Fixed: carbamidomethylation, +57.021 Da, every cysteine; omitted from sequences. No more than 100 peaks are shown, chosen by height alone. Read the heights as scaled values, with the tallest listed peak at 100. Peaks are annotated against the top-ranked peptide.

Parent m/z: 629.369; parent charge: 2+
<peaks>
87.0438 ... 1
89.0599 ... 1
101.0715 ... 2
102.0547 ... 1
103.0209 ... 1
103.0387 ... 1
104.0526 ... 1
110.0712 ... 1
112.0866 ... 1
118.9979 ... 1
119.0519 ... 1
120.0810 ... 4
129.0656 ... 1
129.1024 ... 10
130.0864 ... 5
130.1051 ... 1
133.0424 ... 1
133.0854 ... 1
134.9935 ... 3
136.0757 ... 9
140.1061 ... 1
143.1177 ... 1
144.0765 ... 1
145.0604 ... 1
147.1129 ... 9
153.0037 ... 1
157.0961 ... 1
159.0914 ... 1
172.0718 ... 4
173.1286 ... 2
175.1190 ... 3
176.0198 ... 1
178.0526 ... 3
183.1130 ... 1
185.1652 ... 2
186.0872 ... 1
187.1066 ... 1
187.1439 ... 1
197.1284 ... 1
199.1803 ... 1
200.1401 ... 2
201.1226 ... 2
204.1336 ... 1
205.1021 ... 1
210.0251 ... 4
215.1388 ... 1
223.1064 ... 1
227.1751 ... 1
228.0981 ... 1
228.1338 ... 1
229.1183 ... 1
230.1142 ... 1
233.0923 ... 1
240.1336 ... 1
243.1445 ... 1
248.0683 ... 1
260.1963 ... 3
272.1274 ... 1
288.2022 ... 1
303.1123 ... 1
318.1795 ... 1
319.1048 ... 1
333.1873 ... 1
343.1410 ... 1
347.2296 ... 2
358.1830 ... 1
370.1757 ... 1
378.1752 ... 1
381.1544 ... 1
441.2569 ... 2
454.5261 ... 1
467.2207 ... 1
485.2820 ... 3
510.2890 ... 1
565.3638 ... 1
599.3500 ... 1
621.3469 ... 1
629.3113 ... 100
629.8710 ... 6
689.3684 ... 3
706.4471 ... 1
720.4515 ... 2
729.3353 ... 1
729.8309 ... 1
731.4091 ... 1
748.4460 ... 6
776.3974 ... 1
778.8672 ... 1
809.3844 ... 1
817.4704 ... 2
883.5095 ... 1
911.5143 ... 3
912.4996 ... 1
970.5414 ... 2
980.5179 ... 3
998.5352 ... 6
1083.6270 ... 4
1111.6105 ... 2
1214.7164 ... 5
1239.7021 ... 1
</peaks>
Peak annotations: {"147.11": "y1", "260.20": "y2", "347.23": "y3", "510.29": "y4", "817.47": "y7", "172.07": "b1", "441.26": "b3", "318.18": "b5^2", "748.45": "b6", "911.51": "b7", "998.54": "b8", "1111.61": "b9", "129.10": "y1-18", "130.09": "y1-17", "731.41": "b6-17", "980.52": "b8-18", "144.08": "a1", "720.45": "a6", "883.51": "a7", "970.54": "a8", "1083.63": "a9", "101.07": "immonium Q", "112.09": "immonium R-17", "136.08": "immonium Y", "130.11": "y1-18 M+1"}
Candidate: (carb)-QIRPPIYSLK (confidence 0.85)
PTMs: carbamylation on the N-terminus
Molecular formula: C58H96N16O15
Calculated monoisotopic mass: 1256.7241 Da
Observed mass: 1256.723 Da
Stretches of unproven order: I2-R3

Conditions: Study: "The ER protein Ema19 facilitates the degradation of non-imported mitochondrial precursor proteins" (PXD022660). Species in the dataset: Chlamydomonas reinhardtii and Saccharomyces cerevisiae. The study asks how the ER membrane protein Ema19 affects the fate of mitochondrial precursor proteins that fail to be imported in yeast. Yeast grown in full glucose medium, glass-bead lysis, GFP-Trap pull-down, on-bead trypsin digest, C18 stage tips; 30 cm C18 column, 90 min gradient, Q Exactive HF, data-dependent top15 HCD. Experimental condition: material: cell lysate; medium: full medium with 2% glucose; extract: GFP-Trap co-immunoprecipitation, on-bead tryptic digest. The proteins were cleaved with trypsin. The spectra were recorded on Q Exactive HF. Peaks come from MaxQuant's processed lists, in which most multiply charged fragments are given as 1+.